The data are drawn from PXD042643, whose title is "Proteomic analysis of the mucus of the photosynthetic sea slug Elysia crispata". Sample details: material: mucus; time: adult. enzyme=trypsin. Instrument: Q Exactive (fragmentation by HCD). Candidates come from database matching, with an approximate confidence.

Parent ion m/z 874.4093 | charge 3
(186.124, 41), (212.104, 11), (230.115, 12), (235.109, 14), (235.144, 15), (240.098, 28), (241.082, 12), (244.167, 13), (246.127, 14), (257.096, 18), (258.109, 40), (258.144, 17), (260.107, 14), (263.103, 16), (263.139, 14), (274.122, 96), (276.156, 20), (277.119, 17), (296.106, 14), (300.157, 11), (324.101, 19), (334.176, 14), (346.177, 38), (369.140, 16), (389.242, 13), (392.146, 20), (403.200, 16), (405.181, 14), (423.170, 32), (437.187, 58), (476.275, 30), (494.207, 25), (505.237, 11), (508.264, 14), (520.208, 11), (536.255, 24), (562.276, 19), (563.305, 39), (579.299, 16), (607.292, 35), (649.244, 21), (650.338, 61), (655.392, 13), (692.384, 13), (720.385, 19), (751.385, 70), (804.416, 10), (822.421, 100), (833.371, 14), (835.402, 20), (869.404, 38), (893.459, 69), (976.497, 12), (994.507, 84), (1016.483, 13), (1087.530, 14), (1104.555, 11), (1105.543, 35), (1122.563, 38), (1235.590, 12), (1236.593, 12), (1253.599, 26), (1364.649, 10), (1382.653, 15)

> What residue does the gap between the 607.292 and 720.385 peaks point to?
Between the peaks lies a gap of 113.093, matching leucine or isoleucine (L/I), for which the residue mass is 113.084.

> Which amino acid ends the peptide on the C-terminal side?
The residue is lysine (K).

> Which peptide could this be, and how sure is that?
* LC[+57.0215]YVALDFEQEMQTAATSSSLEK - 99%

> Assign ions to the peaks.
mz,ion
212.104,QT-H2O internal
230.115,QT internal
235.109,DF-CO internal
235.144,YV-CO internal
240.098,EQ-H2O internal
246.127,a2
258.109,EQ internal
258.144,y2-H2O
260.107,MQ internal
263.103,DF internal
263.139,YV internal
274.122,b2
276.156,y2
277.119,FE internal
296.106,C[+57.0215]Y-CO internal
300.157,ALD internal
324.101,C[+57.0215]Y internal
334.176,YVA internal
389.242,y3
392.146,DFE internal
403.200,y8-NH3^2
405.181,FEQ internal
423.170,C[+57.0215]YV internal
437.187,b3
476.275,y4
494.207,C[+57.0215]YVA internal
508.264,a4
520.208,DFEQ internal
536.255,b4
563.305,y5
579.299,a5
607.292,b5
650.338,y6
692.384,a6
720.385,b6
751.385,y7
804.416,y8-H2O
822.421,y8
835.402,b7
893.459,y9
976.497,y10-H2O
994.507,y10
1104.555,y11-H2O
1105.543,y11-NH3
1122.563,y11
1235.590,y12-H2O
1236.593,y12-NH3
1253.599,y12
1364.649,y13-H2O
1382.653,y13

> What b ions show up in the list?
b2, b3, b4, b5, b6 and b7.

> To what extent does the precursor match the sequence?
The theoretical m/z is 874.4085, which gives an error of +0.9 ppm.

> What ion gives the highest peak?
The m/z 822.421 peak is y8, meaning the last 8 residues (ATSSSLEK), charge 1+.

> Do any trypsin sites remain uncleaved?
None.